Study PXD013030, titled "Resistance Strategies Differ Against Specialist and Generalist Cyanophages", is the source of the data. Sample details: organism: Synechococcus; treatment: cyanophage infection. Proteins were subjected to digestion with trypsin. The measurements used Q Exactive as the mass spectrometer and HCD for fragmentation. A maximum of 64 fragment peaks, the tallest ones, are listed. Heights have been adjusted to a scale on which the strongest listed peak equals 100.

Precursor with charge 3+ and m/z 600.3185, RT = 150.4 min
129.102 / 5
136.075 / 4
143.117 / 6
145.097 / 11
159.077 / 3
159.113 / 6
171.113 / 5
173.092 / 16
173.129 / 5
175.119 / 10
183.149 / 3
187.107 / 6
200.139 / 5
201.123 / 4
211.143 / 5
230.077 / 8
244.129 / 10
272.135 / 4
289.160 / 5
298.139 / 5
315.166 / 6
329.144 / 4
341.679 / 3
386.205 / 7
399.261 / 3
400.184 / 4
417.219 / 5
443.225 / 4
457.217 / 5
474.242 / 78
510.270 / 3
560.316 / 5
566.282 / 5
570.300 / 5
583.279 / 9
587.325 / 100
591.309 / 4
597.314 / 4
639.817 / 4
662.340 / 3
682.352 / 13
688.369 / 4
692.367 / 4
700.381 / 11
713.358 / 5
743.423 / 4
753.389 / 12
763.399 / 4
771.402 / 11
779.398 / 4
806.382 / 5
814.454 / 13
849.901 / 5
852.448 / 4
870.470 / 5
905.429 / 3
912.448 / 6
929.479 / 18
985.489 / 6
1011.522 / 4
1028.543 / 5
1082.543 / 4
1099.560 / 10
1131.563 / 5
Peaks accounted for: 175.12 is y1 +R | 289.16 is y2 +N | 417.22 is y3 +Q | 474.24 is y4 +G | 587.33 is y5 +L | 814.45 is y7 +NI | 929.48 is y8 +D | 1028.54 is y9 +V | 173.09 is b2 +TA | 244.13 is b3 +A | 315.17 is b4 +A | 443.23 is b5 +Q | 771.40 is b9 | 870.47 is b10 +V | 985.49 is b11 +D | 272.14 is y2-NH3 | 457.22 is y4-NH3 | 570.30 is y5-NH3 | 912.45 is y8-NH3 | 1011.52 is y9-NH3 | 1082.54 is y10-NH3 | 591.31 is y11-NH3 2+ | 583.28 is b7-H2O | 682.35 is b8-H2O | 753.39 is b9-H2O | 852.45 is b10-H2O | 145.10 is a2 | 143.12 is internal VA-CO | 159.08 is internal GT | 171.11 is internal VA | 173.13 is internal TV-CO | 201.12 is internal TV | 230.08 is internal DN | 329.14 is internal VDN | 386.21 is internal QGTV | 400.18 is internal AVDN
Plausible peptides:
  TAAAQGTVAVDNILGQNR	confident, 99%
PTMs: none
Chemical formula: C74H127N25O27
Monoisotopic mass: 1797.9333 Da
Cleavages seen: 12 of 17
Termini: one end was not made by the enzyme